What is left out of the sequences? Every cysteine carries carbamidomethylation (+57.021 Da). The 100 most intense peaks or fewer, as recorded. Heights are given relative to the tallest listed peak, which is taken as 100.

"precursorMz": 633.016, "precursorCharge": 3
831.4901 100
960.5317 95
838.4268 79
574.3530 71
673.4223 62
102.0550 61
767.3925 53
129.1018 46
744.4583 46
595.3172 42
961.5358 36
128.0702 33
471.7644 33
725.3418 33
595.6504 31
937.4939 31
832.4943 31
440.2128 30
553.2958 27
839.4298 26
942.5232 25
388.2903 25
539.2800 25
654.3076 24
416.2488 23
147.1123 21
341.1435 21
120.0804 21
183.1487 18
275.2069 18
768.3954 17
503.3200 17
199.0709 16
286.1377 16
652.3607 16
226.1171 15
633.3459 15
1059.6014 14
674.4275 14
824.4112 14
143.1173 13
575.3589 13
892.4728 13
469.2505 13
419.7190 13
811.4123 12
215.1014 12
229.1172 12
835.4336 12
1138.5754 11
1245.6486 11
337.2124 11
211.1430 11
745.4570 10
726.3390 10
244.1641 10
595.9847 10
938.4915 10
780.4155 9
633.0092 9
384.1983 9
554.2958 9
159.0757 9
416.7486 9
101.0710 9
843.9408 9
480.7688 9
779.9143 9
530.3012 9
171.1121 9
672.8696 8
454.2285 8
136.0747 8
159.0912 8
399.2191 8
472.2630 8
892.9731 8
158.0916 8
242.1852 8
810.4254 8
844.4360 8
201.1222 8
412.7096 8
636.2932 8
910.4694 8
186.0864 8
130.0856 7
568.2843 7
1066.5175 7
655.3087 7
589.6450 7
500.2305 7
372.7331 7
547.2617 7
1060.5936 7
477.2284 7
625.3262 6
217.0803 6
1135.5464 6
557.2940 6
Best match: LPQDVVDAVESAVADLKK
Est. probability: 99%
Modified residues: none | Backbone bonds with an ion: 17 of 17 | Neutral mass: 1896.026 Da | Order taken from the database: none
Peaks accounted for: immonium Q at 101.0710 | immonium E at 102.0550 | y1-H2O at 129.1018 | y1-NH3 at 130.0856 | internal AV-CO at 143.1173 | y1 at 147.1123 | internal SA at 159.0757 | internal AV at 171.1121 | a2 at 183.1487 | internal ES-H2O at 199.0709 | internal VE-CO at 201.1222 | b2 at 211.1430 | internal DV at 215.1014 | internal ES at 217.0803 | internal PQ at 226.1171 | internal VE at 229.1172 | internal LK at 242.1852 | y2 at 275.2069 | internal VDA at 286.1377 | y6²⁺ at 337.2124 | internal PQD at 341.1435 | y7²⁺ at 372.7331 | y3 at 388.2903 | internal VADL at 399.2191 | y8²⁺ at 416.2488 | y8²⁺+i at 416.7486 | internal PQDV at 440.2128 | b4 at 454.2285 | y9-H2O²⁺ at 471.7644 | y9-H2O²⁺+i at 472.2630 | y9²⁺ at 480.7688 | y4 at 503.3200 | y10²⁺ at 530.3012 | internal PQDVV at 539.2800 | b5 at 553.2958 | b5+i at 554.2958 | y5 at 574.3530 | y5+i at 575.3589 | y17³⁺ at 595.3172 | y17³⁺+i at 595.6504 | y17³⁺+2i at 595.9847 | precursor³⁺ at 633.0092 | precursor³⁺+i at 633.3459 | b6 at 652.3607 | internal PQDVVD at 654.3076 | internal PQDVVD+i at 655.3087 | y13²⁺ at 672.8696 | y6 at 673.4223 | y6+i at 674.4275 | y7 at 744.4583 | y7+i at 745.4570 | b7 at 767.3925 | b7+i at 768.3954 | y15²⁺ at 779.9143 | y15²⁺+i at 780.4155 | y8 at 831.4901 | y8+i at 832.4943 | y16-NH3²⁺ at 835.4336 | b8 at 838.4268 | b8+i at 839.4298 | y16²⁺ at 843.9408 | y16²⁺+i at 844.4360 | y17²⁺ at 892.4728 | y17²⁺+i at 892.9731 | b9 at 937.4939 | b9+i at 938.4915 | y9-H2O at 942.5232 | y9 at 960.5317 | y9+i at 961.5358 | y10 at 1059.6014

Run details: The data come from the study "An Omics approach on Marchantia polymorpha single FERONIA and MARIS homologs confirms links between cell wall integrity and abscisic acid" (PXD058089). Species: Marchantia polymorpha. Recorded for this sample: run type: fraction series; material: thallus with rhizoids; pooled conditions: Tak-1, Tak-2, Mpfer-1, Mpmri-1; extract: strong cation exchange fractionation; fraction: SCX fraction 8. Digestion of the proteins employed trypsin. Spectra were acquired by HCD fragmentation; the instrument was Q Exactive Plus.